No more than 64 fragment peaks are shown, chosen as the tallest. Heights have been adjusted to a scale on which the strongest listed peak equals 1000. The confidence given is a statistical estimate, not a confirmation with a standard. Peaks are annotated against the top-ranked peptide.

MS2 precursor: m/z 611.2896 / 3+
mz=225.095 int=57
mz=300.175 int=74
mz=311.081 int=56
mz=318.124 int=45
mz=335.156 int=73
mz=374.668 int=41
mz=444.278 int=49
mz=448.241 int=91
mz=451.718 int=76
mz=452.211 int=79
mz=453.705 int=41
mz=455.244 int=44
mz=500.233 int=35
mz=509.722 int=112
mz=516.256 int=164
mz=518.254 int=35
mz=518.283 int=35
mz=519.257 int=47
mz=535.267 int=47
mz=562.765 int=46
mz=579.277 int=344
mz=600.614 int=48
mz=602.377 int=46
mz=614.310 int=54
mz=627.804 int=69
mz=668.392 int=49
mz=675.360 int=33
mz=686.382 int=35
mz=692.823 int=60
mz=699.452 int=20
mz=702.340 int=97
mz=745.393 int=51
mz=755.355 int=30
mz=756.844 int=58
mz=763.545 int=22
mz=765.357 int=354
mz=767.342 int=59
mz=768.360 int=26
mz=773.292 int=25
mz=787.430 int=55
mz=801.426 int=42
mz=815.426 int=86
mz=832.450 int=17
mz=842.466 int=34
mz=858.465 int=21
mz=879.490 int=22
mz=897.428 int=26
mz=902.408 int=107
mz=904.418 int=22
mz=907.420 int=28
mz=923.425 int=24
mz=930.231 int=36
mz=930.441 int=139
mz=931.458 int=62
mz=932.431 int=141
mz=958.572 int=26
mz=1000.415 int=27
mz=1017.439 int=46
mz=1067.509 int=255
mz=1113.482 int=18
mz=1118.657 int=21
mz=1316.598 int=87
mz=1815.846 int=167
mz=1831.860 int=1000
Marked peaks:
| m/z | ion |
|---|---|
| 448.241 | y3 +LC[Carbamidomethyl]R |
| 579.277 | y4 +M |
| 765.357 | y5 +W |
| 902.408 | y6 +H |
| 451.718 | y6²⁺ |
| 1017.439 | y7 +D |
| 1316.598 | y9 +WL |
| 516.256 | b4 |
| 702.340 | b5 +W |
| 815.426 | b6 +L |
| 930.441 | b7 +D |
| 1067.509 | b8 +H |
| 692.823 | b10²⁺ +WM |
| 318.124 | y2-NH3 |
| 374.668 | y5-NH3²⁺ |
| 1000.415 | y7-NH3 |
| 1113.482 | y8-NH3 |
| 787.430 | a6 |
| 1831.860 | precursor |
Interpretation: RFPDWLDHWMLC[Carbamidomethyl]R
Posterior probability: 0.99
Modifications: carbamidomethylation on C12 | Molecular formula: C84H118N24O19S2 | Monoisotopic mass: 1830.8446 Da | Mass error: +1.3 ppm | Matched intensity: 59% | Backbone bonds with an ion: 7 of 12 | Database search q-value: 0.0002 | Neutral mass: 1830.847 Da | Order not shown by the fragments: R1-D4, L11-R13

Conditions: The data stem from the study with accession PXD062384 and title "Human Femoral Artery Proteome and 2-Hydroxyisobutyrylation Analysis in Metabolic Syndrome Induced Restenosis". The sample derives from Homo sapiens. The proteins had been digested by trypsin. Note that the instrument was timsTOF Pro. Multiply charged fragments may be listed at their singly charged m/z, since the data were charge-deconvoluted.